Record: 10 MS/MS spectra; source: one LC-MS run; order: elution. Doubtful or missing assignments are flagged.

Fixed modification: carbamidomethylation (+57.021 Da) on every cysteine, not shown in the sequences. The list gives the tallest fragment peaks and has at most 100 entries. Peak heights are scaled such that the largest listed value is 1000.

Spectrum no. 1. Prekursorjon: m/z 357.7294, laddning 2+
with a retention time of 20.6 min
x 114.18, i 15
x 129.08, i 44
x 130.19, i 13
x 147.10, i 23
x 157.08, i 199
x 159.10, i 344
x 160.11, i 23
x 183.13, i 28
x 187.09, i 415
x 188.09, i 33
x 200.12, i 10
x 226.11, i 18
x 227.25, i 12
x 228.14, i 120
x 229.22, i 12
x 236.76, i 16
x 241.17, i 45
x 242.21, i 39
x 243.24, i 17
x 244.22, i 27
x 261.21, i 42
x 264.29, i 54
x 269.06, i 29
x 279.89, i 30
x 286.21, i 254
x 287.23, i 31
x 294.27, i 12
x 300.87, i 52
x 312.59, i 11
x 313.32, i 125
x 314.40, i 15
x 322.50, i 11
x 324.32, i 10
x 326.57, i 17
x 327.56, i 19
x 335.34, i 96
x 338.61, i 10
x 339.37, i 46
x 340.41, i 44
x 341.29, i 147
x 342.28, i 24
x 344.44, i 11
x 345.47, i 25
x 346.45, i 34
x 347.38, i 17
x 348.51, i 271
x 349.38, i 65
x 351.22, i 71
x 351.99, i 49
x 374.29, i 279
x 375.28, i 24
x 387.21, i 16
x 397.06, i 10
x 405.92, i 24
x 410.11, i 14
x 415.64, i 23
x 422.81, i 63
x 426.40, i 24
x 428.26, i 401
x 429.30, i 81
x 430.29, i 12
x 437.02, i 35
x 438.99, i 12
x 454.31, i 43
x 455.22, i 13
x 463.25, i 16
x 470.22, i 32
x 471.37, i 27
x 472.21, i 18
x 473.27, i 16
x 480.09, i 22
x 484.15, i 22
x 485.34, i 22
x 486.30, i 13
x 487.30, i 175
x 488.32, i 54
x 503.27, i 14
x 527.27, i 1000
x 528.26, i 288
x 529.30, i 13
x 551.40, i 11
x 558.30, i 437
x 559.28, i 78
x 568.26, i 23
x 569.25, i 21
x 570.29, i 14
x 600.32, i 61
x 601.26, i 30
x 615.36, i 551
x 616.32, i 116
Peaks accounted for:
ion	m/z
y1	147.10
y2	261.21
y3	374.29
y4	487.30
y5	558.30
y6	615.36
b2	157.08
b3	228.14
b4	341.29
b5	454.31
b6	568.26
precursor-H2O++	348.51
y3 isotope	375.28
b5 isotope	455.22
y4 isotope	488.32
y5 isotope	559.28
y6 isotope	616.32
Best match: VGAIINK
Est. probability: 0.99

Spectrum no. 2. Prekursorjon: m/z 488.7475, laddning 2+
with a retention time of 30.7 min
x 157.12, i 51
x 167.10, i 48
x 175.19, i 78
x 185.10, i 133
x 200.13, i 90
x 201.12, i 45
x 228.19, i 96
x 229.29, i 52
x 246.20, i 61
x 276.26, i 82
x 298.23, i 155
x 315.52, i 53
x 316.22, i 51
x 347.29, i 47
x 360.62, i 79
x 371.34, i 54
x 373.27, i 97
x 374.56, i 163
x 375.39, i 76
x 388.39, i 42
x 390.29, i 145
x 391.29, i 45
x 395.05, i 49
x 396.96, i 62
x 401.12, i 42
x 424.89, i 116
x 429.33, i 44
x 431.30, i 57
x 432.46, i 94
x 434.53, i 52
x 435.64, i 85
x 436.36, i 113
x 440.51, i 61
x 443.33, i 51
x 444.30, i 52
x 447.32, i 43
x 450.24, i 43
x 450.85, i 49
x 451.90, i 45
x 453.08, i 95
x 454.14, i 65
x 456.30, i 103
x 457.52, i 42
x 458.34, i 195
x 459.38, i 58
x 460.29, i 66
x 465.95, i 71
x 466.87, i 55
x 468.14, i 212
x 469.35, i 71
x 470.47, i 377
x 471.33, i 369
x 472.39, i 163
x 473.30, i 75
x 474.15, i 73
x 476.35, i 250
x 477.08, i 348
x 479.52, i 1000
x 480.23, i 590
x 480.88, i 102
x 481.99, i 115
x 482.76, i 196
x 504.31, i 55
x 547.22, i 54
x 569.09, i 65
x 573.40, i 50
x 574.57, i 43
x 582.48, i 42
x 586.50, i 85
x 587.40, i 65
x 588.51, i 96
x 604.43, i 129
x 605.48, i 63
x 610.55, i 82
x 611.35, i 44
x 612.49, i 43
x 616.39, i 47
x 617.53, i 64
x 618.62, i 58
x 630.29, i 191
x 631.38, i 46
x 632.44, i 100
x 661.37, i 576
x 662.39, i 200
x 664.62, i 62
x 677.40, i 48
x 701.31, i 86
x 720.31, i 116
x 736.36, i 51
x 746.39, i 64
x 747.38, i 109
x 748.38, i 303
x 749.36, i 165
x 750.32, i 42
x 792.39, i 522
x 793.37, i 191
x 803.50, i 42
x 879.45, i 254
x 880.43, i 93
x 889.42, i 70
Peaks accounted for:
ion	m/z
y1	175.19
y3	373.27
y5	661.37
y6	748.38
b3	316.22
b4	476.35
b5	604.43
b3-H2O	298.23
b4-H2O	458.34
precursor-H2O++	479.52
b4-H2O isotope	459.38
b5 isotope	605.48
y5 isotope	662.39
y6 isotope	749.36
Best match: DISCKTPR
Est. probability: 0.60

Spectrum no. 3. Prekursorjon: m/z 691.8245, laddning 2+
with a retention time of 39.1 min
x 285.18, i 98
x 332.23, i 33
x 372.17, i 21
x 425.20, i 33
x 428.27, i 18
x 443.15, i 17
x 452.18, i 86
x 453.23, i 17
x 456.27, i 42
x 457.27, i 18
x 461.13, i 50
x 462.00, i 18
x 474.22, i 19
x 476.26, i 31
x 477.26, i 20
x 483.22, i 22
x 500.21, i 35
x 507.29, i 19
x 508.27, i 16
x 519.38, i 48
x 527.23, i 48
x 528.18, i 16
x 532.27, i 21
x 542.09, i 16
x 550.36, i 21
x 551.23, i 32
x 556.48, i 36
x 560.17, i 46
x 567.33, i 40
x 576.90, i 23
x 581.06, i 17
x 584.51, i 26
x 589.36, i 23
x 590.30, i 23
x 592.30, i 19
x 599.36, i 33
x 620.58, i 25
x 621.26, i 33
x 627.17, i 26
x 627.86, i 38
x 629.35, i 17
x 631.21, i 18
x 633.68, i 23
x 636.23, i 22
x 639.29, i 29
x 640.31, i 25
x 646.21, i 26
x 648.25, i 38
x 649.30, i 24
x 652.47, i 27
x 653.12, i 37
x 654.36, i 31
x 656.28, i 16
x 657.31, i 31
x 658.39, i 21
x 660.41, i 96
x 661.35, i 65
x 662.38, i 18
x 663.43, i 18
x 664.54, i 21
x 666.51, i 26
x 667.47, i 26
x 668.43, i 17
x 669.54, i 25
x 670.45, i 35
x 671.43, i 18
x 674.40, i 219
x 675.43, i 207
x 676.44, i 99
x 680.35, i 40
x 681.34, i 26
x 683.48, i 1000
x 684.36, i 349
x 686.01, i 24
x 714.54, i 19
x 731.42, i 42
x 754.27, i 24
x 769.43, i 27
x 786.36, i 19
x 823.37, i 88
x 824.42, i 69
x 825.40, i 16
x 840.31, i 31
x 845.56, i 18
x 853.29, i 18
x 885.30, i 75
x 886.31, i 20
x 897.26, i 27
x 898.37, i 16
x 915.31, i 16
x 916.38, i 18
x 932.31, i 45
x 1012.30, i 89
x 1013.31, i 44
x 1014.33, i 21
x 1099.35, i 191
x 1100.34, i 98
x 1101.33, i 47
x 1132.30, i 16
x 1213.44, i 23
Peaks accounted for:
ion	m/z
y5	589.36
y6	660.41
y7	823.37
b4	461.13
b5	560.17
y4-H2O	456.27
a5	532.27
b4 isotope	462.00
Best match: (ac)-STDDVYADQAKK
Est. probability: 0.99

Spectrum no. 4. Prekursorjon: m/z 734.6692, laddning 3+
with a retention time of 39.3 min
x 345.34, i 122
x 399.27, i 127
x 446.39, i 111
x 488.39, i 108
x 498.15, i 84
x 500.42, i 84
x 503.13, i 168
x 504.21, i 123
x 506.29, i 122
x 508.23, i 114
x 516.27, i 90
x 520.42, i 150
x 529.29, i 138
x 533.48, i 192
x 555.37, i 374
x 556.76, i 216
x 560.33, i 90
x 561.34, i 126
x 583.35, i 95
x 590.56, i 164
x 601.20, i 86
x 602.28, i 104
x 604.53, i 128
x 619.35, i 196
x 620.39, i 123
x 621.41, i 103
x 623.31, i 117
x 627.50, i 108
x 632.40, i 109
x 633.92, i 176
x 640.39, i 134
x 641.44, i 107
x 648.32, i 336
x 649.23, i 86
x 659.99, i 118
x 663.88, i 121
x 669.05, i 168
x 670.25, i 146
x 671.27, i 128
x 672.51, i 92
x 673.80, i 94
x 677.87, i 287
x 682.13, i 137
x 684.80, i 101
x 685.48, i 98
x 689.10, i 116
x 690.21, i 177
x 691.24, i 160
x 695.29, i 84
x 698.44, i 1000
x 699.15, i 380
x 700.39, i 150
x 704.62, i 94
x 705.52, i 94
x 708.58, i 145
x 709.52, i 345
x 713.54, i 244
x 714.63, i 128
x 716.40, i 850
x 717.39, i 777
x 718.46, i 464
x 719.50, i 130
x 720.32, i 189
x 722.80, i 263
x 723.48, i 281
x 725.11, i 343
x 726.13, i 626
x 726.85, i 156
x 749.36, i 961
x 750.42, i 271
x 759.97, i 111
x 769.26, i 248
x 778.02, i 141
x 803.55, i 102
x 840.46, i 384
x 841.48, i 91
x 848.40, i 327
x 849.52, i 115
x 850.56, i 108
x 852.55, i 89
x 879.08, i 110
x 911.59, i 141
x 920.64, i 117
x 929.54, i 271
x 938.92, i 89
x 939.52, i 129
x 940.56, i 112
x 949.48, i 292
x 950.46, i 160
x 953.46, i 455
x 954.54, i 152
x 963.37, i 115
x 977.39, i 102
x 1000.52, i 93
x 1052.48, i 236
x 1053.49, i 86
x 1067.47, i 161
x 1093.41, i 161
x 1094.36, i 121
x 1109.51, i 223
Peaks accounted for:
ion	m/z
y5	561.34
y6	648.32
y7	749.36
y8	848.40
y9	949.48
y10	1109.51
y10++	555.37
y12++	684.80
b10	1093.41
b11++	627.50
b12++	677.87
b14++	778.02
b16++	879.08
b17++	929.54
b9-NH3	977.39
y6 isotope	649.23
y7 isotope	750.42
y8 isotope	849.52
y9 isotope	950.46
b10 isotope	1094.36
Best match: AKESSTTECVCTVTSDTPTK
Est. probability: 0.99

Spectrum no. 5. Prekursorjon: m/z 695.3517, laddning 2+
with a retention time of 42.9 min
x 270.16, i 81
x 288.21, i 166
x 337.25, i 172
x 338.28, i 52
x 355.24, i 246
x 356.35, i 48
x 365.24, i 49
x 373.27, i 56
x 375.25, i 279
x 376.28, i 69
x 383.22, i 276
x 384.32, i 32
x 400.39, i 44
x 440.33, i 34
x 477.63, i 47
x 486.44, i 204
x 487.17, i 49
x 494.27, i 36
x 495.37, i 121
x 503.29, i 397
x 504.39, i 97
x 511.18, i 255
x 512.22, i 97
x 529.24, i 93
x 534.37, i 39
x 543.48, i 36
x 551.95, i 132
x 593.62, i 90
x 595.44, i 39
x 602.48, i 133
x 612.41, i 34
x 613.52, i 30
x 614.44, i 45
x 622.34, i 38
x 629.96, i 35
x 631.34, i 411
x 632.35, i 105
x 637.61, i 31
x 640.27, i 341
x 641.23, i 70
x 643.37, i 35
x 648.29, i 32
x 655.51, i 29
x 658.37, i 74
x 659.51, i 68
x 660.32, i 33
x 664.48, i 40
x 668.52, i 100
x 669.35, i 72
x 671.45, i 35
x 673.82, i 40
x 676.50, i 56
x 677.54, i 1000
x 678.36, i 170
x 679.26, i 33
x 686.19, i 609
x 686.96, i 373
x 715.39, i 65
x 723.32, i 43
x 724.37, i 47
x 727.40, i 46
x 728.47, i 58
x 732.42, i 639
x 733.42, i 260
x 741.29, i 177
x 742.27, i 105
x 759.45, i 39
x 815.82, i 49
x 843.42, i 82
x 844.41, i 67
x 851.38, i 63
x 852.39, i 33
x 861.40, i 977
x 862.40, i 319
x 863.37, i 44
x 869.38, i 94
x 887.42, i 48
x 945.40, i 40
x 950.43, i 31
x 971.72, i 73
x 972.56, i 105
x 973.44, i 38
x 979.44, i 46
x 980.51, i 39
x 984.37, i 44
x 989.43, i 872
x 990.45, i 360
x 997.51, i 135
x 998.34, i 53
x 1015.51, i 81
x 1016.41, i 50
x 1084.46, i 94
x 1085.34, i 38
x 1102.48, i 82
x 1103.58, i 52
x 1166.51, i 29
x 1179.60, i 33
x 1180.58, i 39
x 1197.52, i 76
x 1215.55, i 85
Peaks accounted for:
ion	m/z
y3	375.25
y4	503.29
y5	631.34
y6	732.42
y7	861.40
y8	989.43
y8++	495.37
y9++	551.95
y10++	602.48
b5	529.24
b6	658.37
b7	759.45
b8	887.42
b9	1015.51
b10	1102.48
b11	1215.55
y6-NH3	715.39
y7-H2O	843.42
y8-NH3	972.56
b4-H2O	383.22
b5-H2O	511.18
b6-H2O	640.27
b7-H2O	741.29
b8-H2O	869.38
b9-H2O	997.51
b10-H2O	1084.46
b11-H2O	1197.52
a4	373.27
b3-H2O or y2-H2O	270.16
y2 or b3	288.21
precursor-H2O++	686.19
y3 isotope	376.28
b4-H2O isotope	384.32
y4 isotope	504.39
y5 isotope	632.35
y6 isotope	733.42
b7-H2O isotope	742.27
y7 isotope	862.40
y8-NH3 isotope	973.44
y8 isotope	990.45
b9-H2O isotope	998.34
b9 isotope	1016.41
b10-H2O isotope	1085.34
b10 isotope	1103.58
Best match: EGTIQETQQSLR
Est. probability: 0.99

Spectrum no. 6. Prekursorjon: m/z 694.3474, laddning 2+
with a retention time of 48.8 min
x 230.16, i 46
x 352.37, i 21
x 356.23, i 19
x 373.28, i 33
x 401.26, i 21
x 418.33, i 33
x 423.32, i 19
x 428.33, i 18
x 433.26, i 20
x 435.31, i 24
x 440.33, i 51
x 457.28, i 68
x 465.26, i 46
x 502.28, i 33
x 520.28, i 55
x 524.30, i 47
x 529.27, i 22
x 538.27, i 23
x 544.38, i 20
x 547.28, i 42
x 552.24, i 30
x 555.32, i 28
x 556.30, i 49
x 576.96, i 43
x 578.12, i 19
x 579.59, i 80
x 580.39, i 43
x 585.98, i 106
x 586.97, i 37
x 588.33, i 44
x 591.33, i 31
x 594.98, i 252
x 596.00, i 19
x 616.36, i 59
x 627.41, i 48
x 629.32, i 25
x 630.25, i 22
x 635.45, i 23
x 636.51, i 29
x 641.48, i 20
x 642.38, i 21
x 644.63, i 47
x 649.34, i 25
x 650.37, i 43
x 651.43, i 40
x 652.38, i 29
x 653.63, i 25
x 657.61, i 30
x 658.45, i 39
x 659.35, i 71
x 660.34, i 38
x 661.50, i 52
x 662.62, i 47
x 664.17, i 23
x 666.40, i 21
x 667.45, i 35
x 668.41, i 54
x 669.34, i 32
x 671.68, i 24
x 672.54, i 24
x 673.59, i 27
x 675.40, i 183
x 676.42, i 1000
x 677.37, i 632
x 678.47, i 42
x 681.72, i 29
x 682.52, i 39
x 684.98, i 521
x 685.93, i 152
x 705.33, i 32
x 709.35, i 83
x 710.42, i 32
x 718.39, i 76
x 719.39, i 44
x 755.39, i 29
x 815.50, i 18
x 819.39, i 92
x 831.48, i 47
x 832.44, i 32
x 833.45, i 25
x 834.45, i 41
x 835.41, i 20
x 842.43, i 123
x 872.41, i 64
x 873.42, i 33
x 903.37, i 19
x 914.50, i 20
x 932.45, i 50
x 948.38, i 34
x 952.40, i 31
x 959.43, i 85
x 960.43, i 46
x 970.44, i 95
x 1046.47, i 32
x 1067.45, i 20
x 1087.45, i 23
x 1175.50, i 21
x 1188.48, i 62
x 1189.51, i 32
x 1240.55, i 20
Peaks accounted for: no ion series assigned
Best match: unidentified

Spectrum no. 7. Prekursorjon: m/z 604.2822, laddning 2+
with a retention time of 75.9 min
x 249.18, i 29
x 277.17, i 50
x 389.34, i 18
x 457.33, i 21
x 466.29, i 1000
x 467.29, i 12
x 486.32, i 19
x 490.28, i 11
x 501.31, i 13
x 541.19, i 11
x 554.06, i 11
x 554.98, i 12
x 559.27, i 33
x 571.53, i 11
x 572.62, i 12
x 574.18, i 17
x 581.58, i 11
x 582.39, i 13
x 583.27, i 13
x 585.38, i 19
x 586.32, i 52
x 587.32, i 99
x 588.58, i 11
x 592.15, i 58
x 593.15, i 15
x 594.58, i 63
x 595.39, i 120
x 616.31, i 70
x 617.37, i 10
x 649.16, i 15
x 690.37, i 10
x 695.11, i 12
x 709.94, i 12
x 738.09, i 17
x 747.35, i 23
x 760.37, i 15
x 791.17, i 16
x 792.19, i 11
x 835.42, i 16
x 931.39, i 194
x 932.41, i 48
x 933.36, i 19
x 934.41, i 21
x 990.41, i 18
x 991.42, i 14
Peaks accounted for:
ion	m/z
y5	559.27
y6	616.31
y7	747.35
y9	931.39
y9++	466.29
b2	277.17
b5	592.15
y9-H2O++	457.33
a2	249.18
precursor-H2O++	595.39
b5 isotope	593.15
y6 isotope	617.37
y9 isotope	932.41
Best match: FEPSMGPVMGR
Est. probability: 0.90

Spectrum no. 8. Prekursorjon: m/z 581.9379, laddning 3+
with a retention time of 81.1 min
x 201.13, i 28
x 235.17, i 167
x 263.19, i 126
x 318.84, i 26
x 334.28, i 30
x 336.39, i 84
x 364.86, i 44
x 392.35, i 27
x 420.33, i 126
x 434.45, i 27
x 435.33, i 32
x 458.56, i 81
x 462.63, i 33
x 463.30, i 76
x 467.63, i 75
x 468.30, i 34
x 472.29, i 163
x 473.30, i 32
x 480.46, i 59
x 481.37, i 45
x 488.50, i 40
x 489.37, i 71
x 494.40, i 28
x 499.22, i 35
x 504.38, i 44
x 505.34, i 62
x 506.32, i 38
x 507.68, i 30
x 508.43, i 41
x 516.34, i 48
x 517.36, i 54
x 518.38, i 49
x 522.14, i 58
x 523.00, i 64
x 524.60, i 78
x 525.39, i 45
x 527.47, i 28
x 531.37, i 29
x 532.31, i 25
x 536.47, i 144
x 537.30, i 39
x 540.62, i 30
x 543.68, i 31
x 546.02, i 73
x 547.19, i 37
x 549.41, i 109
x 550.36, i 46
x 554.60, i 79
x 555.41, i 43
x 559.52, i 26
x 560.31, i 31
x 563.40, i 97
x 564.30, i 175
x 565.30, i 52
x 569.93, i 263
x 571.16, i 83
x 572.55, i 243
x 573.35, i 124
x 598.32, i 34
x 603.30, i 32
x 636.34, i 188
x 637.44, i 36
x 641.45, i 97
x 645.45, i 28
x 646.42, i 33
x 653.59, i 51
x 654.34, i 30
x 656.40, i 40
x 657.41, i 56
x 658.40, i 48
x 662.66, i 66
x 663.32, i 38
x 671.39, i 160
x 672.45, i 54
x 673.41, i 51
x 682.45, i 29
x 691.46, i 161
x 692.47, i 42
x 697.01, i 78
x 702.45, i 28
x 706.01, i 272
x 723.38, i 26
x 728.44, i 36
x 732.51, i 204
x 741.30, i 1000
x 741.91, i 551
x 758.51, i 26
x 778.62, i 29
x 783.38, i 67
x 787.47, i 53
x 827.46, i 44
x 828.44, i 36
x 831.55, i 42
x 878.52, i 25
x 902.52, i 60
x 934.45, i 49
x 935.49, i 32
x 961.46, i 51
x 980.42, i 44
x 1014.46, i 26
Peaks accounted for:
ion	m/z
y4	420.33
y5	549.41
y6	636.34
y7	783.38
y11++	641.45
b4	463.30
b8	961.46
b12++	691.46
b13++	741.91
b6-NH3	671.39
b8-H2O++	472.29
a5	563.40
y5 isotope	550.36
y6 isotope	637.44
b6-NH3 isotope	672.45
Best match: EFADKPCLFSEGTSR
Est. probability: 0.99

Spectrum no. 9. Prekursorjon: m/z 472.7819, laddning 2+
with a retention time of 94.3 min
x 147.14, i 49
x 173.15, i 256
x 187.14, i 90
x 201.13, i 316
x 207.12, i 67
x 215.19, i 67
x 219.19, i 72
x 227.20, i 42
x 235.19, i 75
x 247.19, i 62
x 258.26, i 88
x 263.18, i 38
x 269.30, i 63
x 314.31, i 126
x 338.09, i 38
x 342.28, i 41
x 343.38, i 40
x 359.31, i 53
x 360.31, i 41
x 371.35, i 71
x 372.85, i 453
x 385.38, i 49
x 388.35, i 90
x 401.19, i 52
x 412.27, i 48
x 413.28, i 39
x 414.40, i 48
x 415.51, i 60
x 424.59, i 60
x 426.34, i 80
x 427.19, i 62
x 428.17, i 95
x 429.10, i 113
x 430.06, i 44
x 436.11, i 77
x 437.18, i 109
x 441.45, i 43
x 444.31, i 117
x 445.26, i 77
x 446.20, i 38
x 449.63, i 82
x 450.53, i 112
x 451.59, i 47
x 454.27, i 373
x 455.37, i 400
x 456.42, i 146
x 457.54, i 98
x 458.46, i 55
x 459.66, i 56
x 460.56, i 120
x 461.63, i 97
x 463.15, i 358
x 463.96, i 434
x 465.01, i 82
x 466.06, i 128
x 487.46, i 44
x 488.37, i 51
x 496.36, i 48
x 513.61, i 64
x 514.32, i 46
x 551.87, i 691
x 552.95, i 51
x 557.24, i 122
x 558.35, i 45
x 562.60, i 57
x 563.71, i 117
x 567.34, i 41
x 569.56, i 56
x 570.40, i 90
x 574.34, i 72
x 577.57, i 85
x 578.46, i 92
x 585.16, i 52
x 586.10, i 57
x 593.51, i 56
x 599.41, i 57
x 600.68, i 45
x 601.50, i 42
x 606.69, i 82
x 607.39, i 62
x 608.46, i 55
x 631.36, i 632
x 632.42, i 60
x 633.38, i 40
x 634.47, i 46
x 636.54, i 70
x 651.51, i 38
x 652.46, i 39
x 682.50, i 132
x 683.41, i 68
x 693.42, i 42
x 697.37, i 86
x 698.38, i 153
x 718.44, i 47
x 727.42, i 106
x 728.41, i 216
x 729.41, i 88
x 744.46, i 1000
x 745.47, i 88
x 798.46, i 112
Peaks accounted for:
ion	m/z
y1	147.14
y3	388.35
y4	574.34
y5	631.36
y6	744.46
y6++	372.85
b2	201.13
b3	314.31
b5	557.24
b7	798.46
y6-NH3	727.42
b6-H2O	652.46
a2	173.15
precursor-H2O++	463.96
b5 isotope	558.35
y5 isotope	632.42
y6 isotope	745.47
Best match: SLIGWIQK
Est. probability: 0.85

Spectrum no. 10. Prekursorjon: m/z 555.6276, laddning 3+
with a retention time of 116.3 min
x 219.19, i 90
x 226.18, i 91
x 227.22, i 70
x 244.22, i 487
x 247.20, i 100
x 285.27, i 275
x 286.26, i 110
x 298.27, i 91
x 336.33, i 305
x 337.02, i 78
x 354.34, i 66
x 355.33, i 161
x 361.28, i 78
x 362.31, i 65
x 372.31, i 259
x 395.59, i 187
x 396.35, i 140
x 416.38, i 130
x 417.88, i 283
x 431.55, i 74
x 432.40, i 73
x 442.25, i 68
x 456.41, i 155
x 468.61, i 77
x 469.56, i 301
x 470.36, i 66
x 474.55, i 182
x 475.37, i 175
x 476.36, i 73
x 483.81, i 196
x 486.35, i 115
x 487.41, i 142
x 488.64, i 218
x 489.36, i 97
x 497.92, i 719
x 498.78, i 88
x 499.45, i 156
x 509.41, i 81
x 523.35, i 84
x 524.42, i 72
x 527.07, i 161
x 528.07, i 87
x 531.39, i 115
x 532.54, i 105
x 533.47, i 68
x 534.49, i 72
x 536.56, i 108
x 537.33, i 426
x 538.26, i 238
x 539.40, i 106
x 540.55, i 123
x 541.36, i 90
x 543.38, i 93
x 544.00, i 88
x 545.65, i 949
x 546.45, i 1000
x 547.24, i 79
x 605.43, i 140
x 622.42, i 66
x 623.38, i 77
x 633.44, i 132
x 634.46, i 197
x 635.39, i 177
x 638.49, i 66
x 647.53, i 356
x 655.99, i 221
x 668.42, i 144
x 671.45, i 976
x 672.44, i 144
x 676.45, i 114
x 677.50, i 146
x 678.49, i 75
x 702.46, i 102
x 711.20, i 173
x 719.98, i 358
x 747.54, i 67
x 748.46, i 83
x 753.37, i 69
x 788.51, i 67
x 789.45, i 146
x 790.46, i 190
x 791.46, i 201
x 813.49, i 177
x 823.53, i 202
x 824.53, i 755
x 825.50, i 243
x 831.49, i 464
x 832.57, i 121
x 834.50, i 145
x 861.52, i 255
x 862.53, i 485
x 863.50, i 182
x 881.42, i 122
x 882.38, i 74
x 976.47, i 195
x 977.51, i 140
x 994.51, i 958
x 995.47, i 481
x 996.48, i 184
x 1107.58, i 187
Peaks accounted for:
ion	m/z
y2	244.22
y3	372.31
y5	671.45
y5++	336.33
y6	834.50
y6++	417.88
y7++	499.45
y9++	605.43
y10++	655.99
y11++	719.98
b3	355.33
b4	456.41
b6	668.42
b7	831.49
b7++	416.38
b8	994.51
b8++	497.92
b9	1107.58
b10++	647.53
y2-H2O	226.18
y3-H2O	354.34
b7-H2O	813.49
b10-H2O++	638.49
y5 isotope	672.44
b7 isotope	832.57
b8 isotope	995.47
Best match: ILQTPDYYLWQPK
Est. probability: 0.99

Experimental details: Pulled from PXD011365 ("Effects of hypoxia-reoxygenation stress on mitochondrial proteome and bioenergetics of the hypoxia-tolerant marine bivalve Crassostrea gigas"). The sample is from Magallana gigas. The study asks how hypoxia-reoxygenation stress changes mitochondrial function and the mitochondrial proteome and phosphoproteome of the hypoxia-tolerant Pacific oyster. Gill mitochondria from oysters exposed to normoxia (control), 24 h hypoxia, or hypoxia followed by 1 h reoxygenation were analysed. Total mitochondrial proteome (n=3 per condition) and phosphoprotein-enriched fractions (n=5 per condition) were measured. The sample: material: gill mitochondria; extract: phosphoprotein-enriched mitochondrial proteins. The peptides result from digestion with trypsin. Fragmentation = CID. Fragment masses are of low resolution, good to about 0.5 m/z.